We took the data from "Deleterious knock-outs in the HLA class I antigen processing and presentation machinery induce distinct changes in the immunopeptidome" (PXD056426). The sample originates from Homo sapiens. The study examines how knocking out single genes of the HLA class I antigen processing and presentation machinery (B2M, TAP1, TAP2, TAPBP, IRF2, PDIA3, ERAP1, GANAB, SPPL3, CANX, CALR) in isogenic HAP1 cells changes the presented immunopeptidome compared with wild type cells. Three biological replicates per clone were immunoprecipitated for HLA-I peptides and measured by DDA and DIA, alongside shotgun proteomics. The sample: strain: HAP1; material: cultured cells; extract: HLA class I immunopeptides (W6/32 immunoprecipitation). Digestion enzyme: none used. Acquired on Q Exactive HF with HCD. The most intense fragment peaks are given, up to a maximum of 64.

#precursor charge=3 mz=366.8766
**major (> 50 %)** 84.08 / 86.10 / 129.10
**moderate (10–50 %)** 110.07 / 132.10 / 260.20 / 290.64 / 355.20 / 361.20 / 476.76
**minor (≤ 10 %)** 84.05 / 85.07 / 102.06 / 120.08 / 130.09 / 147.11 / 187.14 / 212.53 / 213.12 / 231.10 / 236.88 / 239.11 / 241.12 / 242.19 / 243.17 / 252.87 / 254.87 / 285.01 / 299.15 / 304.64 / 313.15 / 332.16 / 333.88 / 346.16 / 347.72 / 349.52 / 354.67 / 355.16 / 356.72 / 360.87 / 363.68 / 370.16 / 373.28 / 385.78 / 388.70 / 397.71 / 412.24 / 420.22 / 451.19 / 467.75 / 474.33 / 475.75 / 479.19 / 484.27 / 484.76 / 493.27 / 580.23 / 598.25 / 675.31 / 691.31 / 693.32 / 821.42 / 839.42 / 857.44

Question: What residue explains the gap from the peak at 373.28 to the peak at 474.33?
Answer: The gap equals 101.05 and corresponds to threonine (T), which has a residue mass of 101.05.

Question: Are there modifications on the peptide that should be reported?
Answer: None to report.

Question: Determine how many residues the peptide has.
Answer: 9 residues long.

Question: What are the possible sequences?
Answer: KEETHTIKL (confidence 0.99)

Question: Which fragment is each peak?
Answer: [(84.05, "Imm-E-H2O"), (84.08, "Imm-K-NH3"), (86.10, "Imm-L/I"), (102.06, "Imm-E"), (110.07, "Imm-H"), (132.10, "y1+"), (187.14, "y3++"), (241.12, "b2-NH3+"), (242.19, "y2-H2O+"), (243.17, "y2-NH3+"), (260.20, "y2+"), (304.64, "b5-NH3++"), (313.15, "b5++"), (347.72, "y6-H2O++"), (354.67, "b6-H2O++"), (355.16, "b6-NH3++"), (356.72, "y6++"), (360.87, "p-H2O+++"), (361.20, "p-NH3+++"), (363.68, "b6++"), (370.16, "b3-NH3+"), (373.28, "y3+"), (412.24, "y7-H2O++"), (420.22, "b7++"), (474.33, "y4+"), (475.75, "b8-NH3++"), (476.76, "y8-H2O++"), (484.27, "b8++"), (821.42, "b7-H2O+"), (839.42, "b7+")]

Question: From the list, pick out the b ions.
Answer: b5, b6, b7 and b8.

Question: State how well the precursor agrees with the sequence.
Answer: -0.1 ppm, based on a calculated m/z of 366.8766.

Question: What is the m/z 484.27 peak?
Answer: The ion b8++ accounts for m/z 484.27: the first 8 residues (KEETHTIK), charge 2+.